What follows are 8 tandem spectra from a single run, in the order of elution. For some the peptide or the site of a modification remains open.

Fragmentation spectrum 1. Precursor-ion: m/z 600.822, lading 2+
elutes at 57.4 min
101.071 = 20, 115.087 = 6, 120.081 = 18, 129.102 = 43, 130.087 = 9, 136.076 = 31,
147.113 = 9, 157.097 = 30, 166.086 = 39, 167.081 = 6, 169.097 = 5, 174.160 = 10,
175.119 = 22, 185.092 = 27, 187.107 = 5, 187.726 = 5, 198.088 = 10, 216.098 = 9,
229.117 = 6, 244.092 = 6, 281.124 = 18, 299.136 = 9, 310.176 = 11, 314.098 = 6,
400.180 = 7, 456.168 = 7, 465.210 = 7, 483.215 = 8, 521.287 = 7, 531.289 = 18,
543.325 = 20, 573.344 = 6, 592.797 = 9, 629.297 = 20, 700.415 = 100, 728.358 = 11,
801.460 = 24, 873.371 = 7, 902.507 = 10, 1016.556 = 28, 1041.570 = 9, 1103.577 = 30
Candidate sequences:
  PSNTTPVVVMR (confidence 99%)
Neutral mass: 1199.629 Da
Matched peaks: a2 (157.097); b2-H2O (167.081); y1 (175.119); b2 (185.092); int. NT-H2O (198.088); int. NT (216.098); b3-H2O (281.124); b3 (299.136); b4 (400.180); b5-H2O (483.215); y6 (700.415); y7 (801.460); y8 (902.507); y9 (1016.556); y10 (1103.577)

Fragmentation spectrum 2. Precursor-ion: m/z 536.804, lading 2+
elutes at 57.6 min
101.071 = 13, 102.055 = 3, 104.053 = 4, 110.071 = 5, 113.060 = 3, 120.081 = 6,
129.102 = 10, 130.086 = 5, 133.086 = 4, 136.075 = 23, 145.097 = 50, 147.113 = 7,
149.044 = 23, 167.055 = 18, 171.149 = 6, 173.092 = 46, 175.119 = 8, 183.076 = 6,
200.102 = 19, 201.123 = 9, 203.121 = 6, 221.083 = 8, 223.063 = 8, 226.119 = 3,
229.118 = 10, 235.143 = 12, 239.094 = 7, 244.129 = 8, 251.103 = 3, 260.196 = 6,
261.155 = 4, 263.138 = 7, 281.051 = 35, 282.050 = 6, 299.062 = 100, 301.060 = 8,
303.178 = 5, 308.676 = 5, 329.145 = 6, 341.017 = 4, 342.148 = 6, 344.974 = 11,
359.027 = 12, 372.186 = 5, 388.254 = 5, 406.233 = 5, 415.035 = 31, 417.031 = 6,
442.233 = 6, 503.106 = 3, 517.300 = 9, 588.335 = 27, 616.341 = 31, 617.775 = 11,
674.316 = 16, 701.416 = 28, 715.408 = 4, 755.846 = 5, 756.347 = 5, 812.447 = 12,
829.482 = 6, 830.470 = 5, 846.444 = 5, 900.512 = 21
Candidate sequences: unknown
Neutral mass: 1071.593 Da

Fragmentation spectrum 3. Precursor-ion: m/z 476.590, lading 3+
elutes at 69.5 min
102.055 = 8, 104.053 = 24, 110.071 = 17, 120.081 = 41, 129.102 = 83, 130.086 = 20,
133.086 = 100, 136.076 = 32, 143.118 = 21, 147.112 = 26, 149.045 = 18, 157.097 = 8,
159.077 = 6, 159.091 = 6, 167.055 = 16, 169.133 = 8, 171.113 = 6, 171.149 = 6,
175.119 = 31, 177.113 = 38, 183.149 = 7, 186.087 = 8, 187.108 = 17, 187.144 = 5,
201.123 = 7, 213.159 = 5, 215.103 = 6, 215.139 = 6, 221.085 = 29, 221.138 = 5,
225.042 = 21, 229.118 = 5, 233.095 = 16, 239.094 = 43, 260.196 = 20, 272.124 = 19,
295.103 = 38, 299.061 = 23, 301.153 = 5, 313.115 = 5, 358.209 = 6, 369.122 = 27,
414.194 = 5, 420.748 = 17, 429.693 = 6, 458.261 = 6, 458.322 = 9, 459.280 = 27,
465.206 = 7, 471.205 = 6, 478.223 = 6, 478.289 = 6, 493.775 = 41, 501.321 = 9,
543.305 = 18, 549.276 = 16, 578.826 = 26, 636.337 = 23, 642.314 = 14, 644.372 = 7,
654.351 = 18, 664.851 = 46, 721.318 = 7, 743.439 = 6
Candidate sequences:
  VGDAVGAE(+14.02)VDAVRR (confidence 45%)
  VGDAVGAEVD(+14.02)AVRR (confidence 35%)
  another sequence or form (confidence 20%)
Neutral mass: 1426.748 Da
Matched peaks, assuming the first: a2 (129.102); b2 (157.097); y1 (175.119); b3 (272.124); y6++ (358.209); y9++ (493.775); y4 (501.321); y10++ (543.305); y11++ (578.826); y12++ (636.337); y13++ (664.851)

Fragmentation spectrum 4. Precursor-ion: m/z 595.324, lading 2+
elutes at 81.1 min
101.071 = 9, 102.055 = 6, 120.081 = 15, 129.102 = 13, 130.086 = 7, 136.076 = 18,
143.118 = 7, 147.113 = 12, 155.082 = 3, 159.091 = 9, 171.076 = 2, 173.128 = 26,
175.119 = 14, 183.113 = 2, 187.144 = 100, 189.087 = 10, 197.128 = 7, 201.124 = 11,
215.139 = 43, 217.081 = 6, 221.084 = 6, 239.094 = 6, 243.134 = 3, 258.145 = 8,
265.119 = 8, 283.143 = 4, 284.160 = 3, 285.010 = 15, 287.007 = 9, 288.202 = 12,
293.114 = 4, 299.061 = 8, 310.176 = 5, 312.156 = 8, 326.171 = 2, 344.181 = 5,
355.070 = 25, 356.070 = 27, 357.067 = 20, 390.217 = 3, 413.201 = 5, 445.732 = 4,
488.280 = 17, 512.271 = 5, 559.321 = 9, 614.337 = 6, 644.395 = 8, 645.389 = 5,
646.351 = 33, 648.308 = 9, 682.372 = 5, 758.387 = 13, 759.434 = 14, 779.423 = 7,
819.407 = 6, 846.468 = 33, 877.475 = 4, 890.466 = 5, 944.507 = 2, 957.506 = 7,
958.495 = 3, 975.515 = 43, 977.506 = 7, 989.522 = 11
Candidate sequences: none found
Neutral mass: 1188.633 Da

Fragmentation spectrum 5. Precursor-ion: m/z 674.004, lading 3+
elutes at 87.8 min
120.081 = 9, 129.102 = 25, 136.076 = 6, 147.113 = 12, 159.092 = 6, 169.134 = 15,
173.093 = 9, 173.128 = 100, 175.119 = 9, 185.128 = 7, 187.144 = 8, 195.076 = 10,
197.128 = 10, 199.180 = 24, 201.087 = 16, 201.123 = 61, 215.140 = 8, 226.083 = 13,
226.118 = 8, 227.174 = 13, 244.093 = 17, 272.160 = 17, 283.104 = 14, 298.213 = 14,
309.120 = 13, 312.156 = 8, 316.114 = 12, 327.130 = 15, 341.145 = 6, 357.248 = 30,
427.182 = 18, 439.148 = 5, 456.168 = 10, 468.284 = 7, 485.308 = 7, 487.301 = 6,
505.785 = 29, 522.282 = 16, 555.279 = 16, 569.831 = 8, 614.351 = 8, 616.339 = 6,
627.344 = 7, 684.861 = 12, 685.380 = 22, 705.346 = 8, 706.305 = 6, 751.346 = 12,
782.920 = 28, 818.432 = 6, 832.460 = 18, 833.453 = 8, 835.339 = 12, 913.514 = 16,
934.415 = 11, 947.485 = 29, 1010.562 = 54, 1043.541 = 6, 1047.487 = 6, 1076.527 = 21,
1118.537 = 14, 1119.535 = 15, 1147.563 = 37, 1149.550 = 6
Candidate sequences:
  ISMNSSAVANPQLVSDASAR with an M+2 precursor (confidence 40%)
  another sequence or form (confidence 60%)
Neutral mass: 2018.990 Da (M+2 peak)
Matched peaks: a2 (173.128); y1 (175.119); b2 (201.123); y10++ (522.282); y7 (705.346); y8 (818.432); y10 (1043.541)

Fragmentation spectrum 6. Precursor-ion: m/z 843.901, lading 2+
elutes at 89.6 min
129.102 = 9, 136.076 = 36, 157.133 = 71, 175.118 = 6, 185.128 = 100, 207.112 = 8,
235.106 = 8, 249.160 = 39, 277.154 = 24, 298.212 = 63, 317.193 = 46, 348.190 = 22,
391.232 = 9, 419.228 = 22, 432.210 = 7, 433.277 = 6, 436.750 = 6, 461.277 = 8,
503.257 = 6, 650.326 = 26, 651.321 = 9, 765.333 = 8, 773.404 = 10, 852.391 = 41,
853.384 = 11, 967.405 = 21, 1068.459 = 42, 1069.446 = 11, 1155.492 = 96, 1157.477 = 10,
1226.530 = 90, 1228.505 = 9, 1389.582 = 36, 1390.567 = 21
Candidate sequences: no peptide assigned
Neutral mass: 1685.787 Da

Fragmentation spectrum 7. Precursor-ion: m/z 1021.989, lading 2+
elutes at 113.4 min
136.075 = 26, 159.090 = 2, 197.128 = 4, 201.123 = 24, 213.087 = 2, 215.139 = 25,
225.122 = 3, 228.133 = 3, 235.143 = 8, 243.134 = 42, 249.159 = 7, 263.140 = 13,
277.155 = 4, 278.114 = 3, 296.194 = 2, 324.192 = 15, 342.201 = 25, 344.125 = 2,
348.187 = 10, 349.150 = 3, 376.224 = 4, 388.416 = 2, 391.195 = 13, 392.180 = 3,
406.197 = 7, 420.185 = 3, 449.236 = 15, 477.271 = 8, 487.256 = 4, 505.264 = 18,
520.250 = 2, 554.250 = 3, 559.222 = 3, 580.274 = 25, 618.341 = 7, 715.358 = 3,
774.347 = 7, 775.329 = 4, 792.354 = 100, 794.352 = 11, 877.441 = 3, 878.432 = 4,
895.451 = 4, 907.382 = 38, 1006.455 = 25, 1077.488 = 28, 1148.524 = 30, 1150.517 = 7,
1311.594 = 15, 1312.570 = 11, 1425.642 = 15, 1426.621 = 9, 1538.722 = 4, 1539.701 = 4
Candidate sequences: unassigned
Neutral mass: 2041.963 Da

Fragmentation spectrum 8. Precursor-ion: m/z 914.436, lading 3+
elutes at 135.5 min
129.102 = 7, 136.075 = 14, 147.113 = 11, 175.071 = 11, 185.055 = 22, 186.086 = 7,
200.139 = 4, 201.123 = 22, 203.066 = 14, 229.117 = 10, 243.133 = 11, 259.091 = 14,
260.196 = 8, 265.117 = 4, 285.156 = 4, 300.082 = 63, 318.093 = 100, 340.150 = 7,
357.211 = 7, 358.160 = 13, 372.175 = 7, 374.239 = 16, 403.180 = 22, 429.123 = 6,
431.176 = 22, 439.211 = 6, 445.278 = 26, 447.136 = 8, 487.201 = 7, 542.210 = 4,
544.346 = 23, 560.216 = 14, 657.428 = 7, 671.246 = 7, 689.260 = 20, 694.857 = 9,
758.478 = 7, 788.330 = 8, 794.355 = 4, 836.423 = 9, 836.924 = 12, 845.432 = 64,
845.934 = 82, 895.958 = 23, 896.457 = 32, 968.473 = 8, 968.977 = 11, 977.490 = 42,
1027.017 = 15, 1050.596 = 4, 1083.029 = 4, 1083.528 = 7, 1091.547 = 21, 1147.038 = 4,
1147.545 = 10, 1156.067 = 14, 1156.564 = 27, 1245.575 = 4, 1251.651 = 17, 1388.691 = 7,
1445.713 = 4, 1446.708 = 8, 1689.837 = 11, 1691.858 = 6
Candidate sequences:
  DSDIEEVYTPFGH(+15.99)ADYQTIVANIK (confidence 20%)
  DSDIEEVYTP(+15.99)FGHADYQTIVANIK (confidence 10%)
  another sequence or form (confidence 70%)
Neutral mass: 2740.286 Da
Matched peaks, assuming the first: y1-H2O (129.102); Y immonium (136.075); y1 (147.113); a2 (175.071); b2-H2O (185.055); int. AN (186.086); int. DI-CO (201.123); b2 (203.066); int. DI (229.117); int. IE (243.133); int. EE (259.091); y2 (260.196); int. YT (265.117); int. VAN (285.156); b3-H2O (300.082); b3 (318.093); int. DIE-H2O (340.150); y3-NH3 (357.211); int. DIE (358.160); int. IEE (372.175); y3 (374.239); a4 (403.180); b4 (431.176); y4 (445.278); int. DIEE (487.201); b5-H2O (542.210); y5 (544.346); b5 (560.216); y6 (657.428); b6-H2O (671.246); b6 (689.260); y12++ (694.857); y7 (758.478); b7 (788.330); y15-H2O++ (836.423); y15-NH3++ (836.924); y15++ (845.432); y15++ isotope (845.934); y16++ (895.958); y16++ isotope (896.457); y17-H2O++ (968.473); y17-NH3++ (968.977); y17++ (977.490); y18++ (1027.017); y19-NH3++ (1083.029); y19-NH3++ isotope (1083.528); y19++ (1091.547); y20-NH3++ (1147.545); y20++ (1156.067); y20++ isotope (1156.564); y15 (1689.837)

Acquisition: Enzymatic digestion was performed using trypsin. The spectra come from Q Exactive HF, and fragmentation was by HCD.